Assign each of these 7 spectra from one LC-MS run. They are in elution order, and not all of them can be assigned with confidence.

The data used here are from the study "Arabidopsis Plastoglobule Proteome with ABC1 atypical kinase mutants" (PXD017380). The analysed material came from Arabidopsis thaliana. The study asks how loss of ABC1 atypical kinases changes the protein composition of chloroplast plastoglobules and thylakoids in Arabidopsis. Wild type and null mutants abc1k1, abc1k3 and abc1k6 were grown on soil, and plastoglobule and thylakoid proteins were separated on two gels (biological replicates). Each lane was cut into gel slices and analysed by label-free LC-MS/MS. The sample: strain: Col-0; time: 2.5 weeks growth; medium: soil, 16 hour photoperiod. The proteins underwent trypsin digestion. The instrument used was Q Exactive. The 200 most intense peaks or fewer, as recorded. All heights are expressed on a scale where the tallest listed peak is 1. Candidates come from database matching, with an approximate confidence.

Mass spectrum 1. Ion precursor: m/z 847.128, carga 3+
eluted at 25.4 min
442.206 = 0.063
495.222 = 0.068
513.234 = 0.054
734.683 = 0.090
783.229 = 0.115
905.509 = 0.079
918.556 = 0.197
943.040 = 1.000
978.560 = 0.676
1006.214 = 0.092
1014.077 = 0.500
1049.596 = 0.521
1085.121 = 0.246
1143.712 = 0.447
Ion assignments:
mz,ion
918.556,y8
1143.712,y10 +PK
943.040,y18 2+
978.560,y19 2+ +A
1014.077,y20 2+ +A
1049.596,y21 2+ +A
1085.121,y22 2+ +A
513.234,b6
495.222,b6-H2O
Best hit: DSPAAAAAPDGATATKPKPPPIGPK[+57.0215]R
Confidence: 35%

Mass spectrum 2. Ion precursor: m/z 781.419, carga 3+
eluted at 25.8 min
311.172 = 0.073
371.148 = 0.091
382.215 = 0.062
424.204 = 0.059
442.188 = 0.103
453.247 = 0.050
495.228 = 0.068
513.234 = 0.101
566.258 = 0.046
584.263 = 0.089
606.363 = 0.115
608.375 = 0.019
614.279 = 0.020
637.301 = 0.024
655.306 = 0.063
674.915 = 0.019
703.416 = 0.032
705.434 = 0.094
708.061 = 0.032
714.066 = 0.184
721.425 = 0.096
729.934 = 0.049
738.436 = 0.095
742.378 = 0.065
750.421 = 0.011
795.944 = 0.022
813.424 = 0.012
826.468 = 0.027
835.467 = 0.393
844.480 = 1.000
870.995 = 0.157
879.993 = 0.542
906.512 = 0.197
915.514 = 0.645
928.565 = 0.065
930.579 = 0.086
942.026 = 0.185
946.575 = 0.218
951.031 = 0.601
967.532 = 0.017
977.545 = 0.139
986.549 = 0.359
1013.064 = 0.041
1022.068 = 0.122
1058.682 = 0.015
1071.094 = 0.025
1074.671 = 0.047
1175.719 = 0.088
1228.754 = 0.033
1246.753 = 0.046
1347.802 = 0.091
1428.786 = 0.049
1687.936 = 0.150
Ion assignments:
mz,ion
608.375,y6
721.425,y7 +P[+15.9949]
946.575,y9 +PK
1074.671,y10 +K
1175.719,y11 +T
1246.753,y12 +A
1347.802,y13 +T
738.436,y15 2+ +GA
795.944,y16 2+ +D
1687.936,y17 +P
844.480,y17 2+
879.993,y18 2+ +A
915.514,y19 2+ +A
951.031,y20 2+ +A
986.549,y21 2+ +A
1022.068,y22 2+ +A
714.066,y23 3+ +P
513.234,b6
584.263,b7 +A
655.306,b8 +A
1228.754,y12-H2O
835.467,y17-H2O 2+
870.995,y18-H2O 2+
906.512,y19-H2O 2+
942.026,y20-H2O 2+
977.545,y21-H2O 2+
1013.064,y22-H2O 2+
566.258,b7-H2O
637.301,b8-H2O
311.172,int(PAAA)
453.247,int(PAAAAA)
Best hit: DSPAAAAAPDGATATKPKP[+15.9949]PPIGPK
Confidence: 25%
Other possibilities: DSPAAAAAPDGATATKPKPP[+15.9949]PIGPK 15%; DSPAAAAAPDGATATKPKPPP[+15.9949]IGPK 15%; DSPAAAAAPDGATATKPKPPPIGP[+15.9949]K 15%
The fragments leave the site open.

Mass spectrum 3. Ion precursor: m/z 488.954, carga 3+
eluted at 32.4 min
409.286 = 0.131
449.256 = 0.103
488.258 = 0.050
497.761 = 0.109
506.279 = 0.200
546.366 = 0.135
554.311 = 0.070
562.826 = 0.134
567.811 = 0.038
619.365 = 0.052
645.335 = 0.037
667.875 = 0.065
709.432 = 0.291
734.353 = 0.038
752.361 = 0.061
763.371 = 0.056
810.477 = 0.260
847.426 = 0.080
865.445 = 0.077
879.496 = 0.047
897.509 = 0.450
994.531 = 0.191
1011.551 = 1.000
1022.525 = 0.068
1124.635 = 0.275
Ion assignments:
mz,ion
546.366,y4
709.432,y5 +Y
810.477,y6 +T
897.509,y7 +S
449.256,y7 2+
1011.551,y8 +N
506.279,y8 2+
1124.635,y9 +I
562.826,y9 2+
619.365,y10 2+ +L
879.496,y7-H2O
994.531,y8-NH3
497.761,y8-NH3 2+
554.311,y9-NH3 2+
667.875,y11-NH3 2+
Best hit: LNLINSTYK[+57.0215]TLK
Confidence: 65%
Other possibilities: LNLINSTYKTLK[+57.0215] 5%
The fragments leave the site open.

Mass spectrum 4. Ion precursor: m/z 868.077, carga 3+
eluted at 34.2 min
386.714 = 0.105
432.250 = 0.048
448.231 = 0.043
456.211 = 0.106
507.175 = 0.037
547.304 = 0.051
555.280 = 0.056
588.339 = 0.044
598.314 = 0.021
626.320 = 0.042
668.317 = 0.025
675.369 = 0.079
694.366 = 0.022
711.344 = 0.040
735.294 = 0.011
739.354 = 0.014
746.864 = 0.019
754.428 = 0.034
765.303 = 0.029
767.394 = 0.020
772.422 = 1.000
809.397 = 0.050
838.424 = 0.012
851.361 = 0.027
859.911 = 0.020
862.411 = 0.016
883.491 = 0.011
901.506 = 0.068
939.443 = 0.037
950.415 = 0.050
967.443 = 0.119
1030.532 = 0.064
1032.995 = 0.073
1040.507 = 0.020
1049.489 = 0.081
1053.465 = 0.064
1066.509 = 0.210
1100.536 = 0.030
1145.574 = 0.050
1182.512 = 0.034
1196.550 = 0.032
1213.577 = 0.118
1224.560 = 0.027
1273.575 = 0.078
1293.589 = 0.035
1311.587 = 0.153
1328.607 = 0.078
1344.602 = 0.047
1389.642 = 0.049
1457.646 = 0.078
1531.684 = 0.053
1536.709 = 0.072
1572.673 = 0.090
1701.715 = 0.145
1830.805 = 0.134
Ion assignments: -
Best hit: unknown

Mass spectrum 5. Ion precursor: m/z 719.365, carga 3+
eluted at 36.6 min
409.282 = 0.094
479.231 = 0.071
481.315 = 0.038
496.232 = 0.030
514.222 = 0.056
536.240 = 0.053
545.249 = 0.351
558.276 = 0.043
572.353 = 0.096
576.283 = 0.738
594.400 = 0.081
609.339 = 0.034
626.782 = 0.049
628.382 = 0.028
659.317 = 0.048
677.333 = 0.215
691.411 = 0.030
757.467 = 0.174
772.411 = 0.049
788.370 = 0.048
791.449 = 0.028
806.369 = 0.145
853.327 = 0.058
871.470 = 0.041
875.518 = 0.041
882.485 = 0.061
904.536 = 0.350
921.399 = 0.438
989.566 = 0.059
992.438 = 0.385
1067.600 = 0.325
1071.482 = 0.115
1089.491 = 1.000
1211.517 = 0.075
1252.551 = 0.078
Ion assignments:
mz,ion
479.231,y4
576.283,y5 +P
677.333,y6 +T
806.369,y7 +E
921.399,y8 +D
992.438,y9 +A
1089.491,y10 +P
545.249,y10 2+
1252.551,y11 +Y
626.782,y11 2+
481.315,b5
594.400,b6 +L
757.467,b7 +Y
904.536,b8 +F
1067.600,b9 +Y
558.276,y5-H2O
659.317,y6-H2O
788.370,y7-H2O
1071.482,y10-H2O
536.240,y10-H2O 2+
609.339,b11-H2O 2+
409.282,int(PVVL)
Best hit: GKPVVLYFYPADETPGC[+71.0371]TK
Confidence: 70%

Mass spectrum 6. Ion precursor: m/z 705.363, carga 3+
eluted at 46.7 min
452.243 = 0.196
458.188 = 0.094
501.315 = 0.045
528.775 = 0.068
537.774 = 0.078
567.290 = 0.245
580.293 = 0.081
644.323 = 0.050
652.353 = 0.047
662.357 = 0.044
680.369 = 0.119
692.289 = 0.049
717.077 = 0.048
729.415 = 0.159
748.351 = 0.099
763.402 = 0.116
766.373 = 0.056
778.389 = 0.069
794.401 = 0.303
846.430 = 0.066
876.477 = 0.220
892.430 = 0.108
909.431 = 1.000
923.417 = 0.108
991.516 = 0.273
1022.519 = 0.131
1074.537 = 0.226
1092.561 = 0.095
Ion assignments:
mz,ion
452.243,y4
680.369,y6 +LD
794.401,y7 +N
909.431,y8 +D
1022.519,y9 +I
729.415,b6
876.477,b7 +F
991.516,b8 +D
1092.561,b9 +T
662.357,y6-H2O
1074.537,b9-H2O
537.774,b9-H2O 2+
458.188,int(DNLD)
Best hit: DLTTK[+57.0215]LFDTIDNLDYAAK
Confidence: 30%
Other possibilities: [+57.0215]-DLTTKLFDTIDNLDYAAK 5%
The fragments leave the site open.

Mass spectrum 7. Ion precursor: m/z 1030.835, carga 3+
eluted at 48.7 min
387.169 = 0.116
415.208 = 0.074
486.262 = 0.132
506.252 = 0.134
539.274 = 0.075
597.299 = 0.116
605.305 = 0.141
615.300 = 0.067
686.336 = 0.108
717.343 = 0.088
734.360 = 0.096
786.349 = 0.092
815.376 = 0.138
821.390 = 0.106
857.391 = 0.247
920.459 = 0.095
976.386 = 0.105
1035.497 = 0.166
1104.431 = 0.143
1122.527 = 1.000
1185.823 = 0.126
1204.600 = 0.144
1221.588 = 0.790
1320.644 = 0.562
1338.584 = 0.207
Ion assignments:
mz,ion
506.252,y4
605.305,y5 +V
734.360,y6 +E
821.390,y7 +S
920.459,y8 +V
1035.497,y9 +D
1122.527,y10 +S
1221.588,y11 +V
1320.644,y12 +V
486.262,b5
615.300,b6 +E
686.336,b7 +A
815.376,b8 +E
717.343,y6-NH3
597.299,b6-H2O
Best hit: AESVVEAEPETTDIEAVVVSDVSEVTEEK
Confidence: 90%
Mods: none | Monoisotopic mass: 3089.4663 Da | Cleavage: one end was not made by the enzyme | Residues the ladder does not order: A1-V5, P9-V17, T26-K29